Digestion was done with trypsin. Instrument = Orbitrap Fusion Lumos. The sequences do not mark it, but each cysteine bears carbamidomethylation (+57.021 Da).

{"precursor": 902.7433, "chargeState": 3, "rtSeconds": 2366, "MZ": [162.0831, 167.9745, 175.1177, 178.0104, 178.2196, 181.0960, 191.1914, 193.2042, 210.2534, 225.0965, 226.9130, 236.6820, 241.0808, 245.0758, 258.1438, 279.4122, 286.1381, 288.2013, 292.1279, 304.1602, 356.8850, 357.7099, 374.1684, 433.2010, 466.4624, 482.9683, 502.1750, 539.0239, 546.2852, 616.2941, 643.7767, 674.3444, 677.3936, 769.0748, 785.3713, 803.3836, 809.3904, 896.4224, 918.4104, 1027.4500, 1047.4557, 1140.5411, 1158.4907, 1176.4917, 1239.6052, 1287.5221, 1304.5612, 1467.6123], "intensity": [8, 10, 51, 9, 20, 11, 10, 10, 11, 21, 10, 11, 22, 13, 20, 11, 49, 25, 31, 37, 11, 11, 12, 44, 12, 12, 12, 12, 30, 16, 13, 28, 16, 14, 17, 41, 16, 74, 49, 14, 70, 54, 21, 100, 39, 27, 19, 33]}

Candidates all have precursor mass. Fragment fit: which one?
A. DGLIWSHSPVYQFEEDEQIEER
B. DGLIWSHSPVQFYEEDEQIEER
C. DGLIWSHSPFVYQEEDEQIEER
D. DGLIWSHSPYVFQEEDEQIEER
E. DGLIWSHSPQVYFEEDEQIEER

Option C.

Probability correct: 0.99
Labelled peaks:
175.1177 → y1+
304.1602 → y2+
433.2010 → y3+
546.2852 → y4+
674.3444 → y5+
803.3836 → y6+
918.4104 → y7+
1047.4557 → y8+
1176.4917 → y9+
1304.5612 → y10+
1467.6123 → y11+
286.1381 → b3+
809.3904 → b7+
896.4224 → b8+
1140.5411 → b10+
1239.6052 → b11+
785.3713 → y6-H2O+
1158.4907 → y9-H2O+
1287.5221 → y10-NH3+
643.7767 → y10-H2O++
258.1438 → a3+
225.0965 → internal-SH
245.0758 → internal-ED
292.1279 → internal-YQ
502.1750 → internal-QEED